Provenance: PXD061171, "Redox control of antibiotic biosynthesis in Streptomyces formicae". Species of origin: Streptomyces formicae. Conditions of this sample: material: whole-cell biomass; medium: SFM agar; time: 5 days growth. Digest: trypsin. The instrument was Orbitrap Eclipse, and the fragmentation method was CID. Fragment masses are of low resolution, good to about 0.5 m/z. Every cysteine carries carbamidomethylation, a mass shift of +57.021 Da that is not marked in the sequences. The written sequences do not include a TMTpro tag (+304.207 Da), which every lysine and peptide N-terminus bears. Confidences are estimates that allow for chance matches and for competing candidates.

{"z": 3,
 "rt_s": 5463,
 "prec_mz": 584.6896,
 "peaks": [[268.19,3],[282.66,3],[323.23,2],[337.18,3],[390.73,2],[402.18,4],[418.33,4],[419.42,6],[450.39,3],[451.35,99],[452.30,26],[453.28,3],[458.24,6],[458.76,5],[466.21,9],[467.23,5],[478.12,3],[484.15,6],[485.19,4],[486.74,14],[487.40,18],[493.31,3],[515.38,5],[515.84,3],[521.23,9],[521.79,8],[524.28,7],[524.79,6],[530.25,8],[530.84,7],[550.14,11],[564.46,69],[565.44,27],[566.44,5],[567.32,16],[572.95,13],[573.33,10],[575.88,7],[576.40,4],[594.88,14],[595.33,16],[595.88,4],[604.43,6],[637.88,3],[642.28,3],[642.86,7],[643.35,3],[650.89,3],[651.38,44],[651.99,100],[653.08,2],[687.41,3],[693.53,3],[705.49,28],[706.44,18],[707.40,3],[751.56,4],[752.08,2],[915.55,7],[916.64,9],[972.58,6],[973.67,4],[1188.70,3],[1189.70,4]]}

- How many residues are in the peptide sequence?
  The peptide has 10 residues.

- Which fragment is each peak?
  418.33 b1+, 419.42 y5++, 451.35 y1+, 452.30 y1+ M+1, 486.74 b6++, 521.23 b7-H2O++, 524.28 y7++, 530.25 b7++, 564.46 y2+, 565.44 y2+ M+1, 576.40 a2+, 594.88 b8++, 604.43 b2+, 651.38 b9++, 693.53 y3+, 705.49 b3+, 915.55 b5+, 972.58 b6+, 973.67 b6+ M+1, 1188.70 b8+

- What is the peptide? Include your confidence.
  LWTPLGSEIK, 0.99

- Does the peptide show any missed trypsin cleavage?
  Missed cleavages: none.

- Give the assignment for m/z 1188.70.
  The annotation at m/z 1188.70 is b8+, which stands for the first 8 residues (LWTPLGSE), charge 1+.